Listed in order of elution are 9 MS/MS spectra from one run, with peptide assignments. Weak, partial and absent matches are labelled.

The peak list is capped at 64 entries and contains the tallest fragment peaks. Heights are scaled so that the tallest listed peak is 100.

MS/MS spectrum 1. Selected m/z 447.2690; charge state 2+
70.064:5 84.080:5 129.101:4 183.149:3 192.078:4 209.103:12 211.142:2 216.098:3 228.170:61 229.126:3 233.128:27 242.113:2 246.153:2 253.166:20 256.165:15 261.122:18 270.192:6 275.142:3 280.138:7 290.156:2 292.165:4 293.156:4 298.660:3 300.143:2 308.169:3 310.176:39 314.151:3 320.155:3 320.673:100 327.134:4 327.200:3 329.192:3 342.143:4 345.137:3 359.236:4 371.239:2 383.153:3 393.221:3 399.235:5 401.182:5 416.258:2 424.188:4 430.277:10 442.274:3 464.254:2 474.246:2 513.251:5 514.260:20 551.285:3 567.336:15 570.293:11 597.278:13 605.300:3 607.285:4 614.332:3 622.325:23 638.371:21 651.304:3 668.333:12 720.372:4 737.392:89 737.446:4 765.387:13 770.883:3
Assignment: (+57.02)-VVAHALAR (70%)
Assigned peaks:
a1: 129.10
a2: 228.17
y2-17: 229.13
y2: 246.15
b2: 256.17
internal AHA: 280.14
internal VAH: 308.17
b3: 327.20
y3: 359.24
internal AHAL: 393.22
y4: 430.28
b4: 464.25
y5: 567.34
y6: 638.37
y7: 737.45

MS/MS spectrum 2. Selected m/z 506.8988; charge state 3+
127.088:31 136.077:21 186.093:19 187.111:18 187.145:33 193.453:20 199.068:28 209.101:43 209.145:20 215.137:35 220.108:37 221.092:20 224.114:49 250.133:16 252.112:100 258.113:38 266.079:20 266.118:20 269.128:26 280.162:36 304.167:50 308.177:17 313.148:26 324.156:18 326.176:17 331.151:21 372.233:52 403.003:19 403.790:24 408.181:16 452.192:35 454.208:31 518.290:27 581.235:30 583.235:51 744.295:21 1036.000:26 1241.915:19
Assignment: GGHAEEYGAETLER (85%)
Error: -0.1 ppm
Assigned peaks:
Y immonium: 136.08
a3: 224.11
b3: 252.11
y2: 304.17
b5: 452.19
y4: 518.29
b6: 581.24
b7: 744.30

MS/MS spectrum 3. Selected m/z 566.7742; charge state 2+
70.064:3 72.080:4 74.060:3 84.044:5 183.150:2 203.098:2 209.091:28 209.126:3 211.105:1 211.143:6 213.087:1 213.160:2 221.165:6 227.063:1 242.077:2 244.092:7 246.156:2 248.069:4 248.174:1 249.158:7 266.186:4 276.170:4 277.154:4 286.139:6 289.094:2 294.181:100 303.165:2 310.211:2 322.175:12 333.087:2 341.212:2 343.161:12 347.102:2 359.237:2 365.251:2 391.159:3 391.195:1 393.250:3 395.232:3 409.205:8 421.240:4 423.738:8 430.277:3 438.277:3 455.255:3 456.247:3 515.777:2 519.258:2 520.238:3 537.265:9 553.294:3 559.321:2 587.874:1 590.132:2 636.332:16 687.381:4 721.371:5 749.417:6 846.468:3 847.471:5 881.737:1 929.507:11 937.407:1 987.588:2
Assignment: VADC(+57.02)GAEALAR (85%)
Error: -0.4 ppm
Assigned peaks:
V immonium: 72.08
E-18 immonium: 84.04
y2: 246.16
b3: 286.14
y3: 359.24
y4: 430.28
y5: 559.32
y7: 687.38

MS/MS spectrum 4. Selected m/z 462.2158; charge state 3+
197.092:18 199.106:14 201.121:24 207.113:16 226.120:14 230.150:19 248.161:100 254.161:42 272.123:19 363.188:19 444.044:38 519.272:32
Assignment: RPC(+57.02)FSAM(+15.99)GVDTK (70%)
Assigned peaks:
y2-18: 230.15
y2: 248.16
b2: 254.16
internal GVD: 272.12
y3: 363.19
y5: 519.27

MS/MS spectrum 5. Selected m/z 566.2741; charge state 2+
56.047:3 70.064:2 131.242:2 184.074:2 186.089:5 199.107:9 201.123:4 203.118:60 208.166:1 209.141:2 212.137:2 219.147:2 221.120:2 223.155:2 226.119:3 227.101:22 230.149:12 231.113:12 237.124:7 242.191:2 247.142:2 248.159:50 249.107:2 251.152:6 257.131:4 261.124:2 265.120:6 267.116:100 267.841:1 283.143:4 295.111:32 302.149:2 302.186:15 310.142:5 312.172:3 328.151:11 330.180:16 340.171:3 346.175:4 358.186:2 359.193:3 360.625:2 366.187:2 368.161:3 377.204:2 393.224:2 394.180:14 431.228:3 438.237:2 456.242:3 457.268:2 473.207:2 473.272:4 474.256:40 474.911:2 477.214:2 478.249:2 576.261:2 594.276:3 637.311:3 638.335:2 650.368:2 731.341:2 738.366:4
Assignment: M(+15.99)FVTYPQ(+0.98)TK (95%)
Error: +1.6 ppm
Assigned peaks:
P immonium: 70.06
internal PQ(+0.98)-28: 199.11
internal VT: 201.12
internal FV-28: 219.15
internal PQ(+0.98): 227.10
y2-18: 230.15
b2-64: 231.11
internal TY-28: 237.12
internal FV: 247.14
y2: 248.16
internal YP: 261.12
internal TY: 265.12
a2: 267.12
b2: 295.11
internal PQ(+0.98)T-18: 310.14
internal PQ(+0.98)T: 328.15
b3-64: 330.18
y3-18: 359.19
a3: 366.19
y3: 377.20
b3: 394.18
b4-64: 431.23
y4-18: 456.24
y4: 474.26
b4-18: 477.21
y5: 637.31
y6: 738.37

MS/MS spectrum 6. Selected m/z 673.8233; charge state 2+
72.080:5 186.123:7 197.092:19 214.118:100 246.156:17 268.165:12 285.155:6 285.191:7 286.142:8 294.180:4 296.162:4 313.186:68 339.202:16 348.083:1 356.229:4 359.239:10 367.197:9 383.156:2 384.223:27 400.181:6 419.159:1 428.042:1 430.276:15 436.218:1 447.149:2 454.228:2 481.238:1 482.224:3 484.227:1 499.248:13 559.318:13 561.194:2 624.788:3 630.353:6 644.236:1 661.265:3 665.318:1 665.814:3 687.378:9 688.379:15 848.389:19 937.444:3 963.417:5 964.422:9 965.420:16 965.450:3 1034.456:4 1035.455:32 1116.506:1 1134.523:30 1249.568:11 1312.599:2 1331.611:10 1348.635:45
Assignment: no reliable match

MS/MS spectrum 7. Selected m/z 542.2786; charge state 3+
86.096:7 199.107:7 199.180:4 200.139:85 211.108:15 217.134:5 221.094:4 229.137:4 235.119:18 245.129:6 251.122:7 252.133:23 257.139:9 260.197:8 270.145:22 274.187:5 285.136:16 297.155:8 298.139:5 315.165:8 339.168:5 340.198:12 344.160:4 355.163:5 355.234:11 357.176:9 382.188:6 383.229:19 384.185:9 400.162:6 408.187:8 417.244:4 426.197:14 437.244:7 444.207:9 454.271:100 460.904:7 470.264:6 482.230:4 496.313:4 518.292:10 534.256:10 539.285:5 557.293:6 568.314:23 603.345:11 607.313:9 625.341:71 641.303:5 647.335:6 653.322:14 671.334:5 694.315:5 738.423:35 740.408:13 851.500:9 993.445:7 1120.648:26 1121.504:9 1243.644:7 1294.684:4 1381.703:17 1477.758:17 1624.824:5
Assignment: FPHFDLQHGSAQIK (70%)
Assigned peaks:
L/I immonium: 86.10
a2: 217.13
b2: 245.13
y2: 260.20
b3: 382.19
y12^3+: 460.90
y6: 603.35
y7: 740.41
y11: 1243.64
y13: 1477.76
precursor: 1624.82

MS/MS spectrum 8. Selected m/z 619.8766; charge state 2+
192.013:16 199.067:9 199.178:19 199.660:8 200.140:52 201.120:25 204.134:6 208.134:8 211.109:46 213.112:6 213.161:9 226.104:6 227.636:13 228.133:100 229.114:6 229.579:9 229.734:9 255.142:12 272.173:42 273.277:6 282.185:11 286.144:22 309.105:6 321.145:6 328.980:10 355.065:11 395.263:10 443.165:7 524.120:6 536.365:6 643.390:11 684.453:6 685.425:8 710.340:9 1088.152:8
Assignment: LNLDVSVLLPR (25%)
Assigned peaks:
a2: 200.14
b2-17: 211.11
internal VL: 213.16
b2: 228.13
y2-17: 255.14
y2: 272.17
y6: 684.45

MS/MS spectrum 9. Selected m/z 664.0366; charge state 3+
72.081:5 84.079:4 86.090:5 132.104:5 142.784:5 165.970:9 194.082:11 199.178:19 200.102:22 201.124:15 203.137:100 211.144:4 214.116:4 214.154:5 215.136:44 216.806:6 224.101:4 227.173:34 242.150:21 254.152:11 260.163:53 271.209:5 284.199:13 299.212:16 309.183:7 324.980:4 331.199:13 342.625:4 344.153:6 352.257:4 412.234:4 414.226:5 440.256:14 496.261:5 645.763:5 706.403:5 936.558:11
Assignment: KVAAALVEAVNHIDDIAGAL (50%)
Assigned peaks:
V immonium: 72.08
y1: 132.10
y2: 203.14
b2-17: 211.14
y3-18: 242.15
y3: 260.16
a3: 271.21
internal ALV: 284.20
b3: 299.21
y4: 331.20

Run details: Recorded for this sample: extract: tryptic peptide digest. Digest: trypsin. MS instrument: timsTOF HT.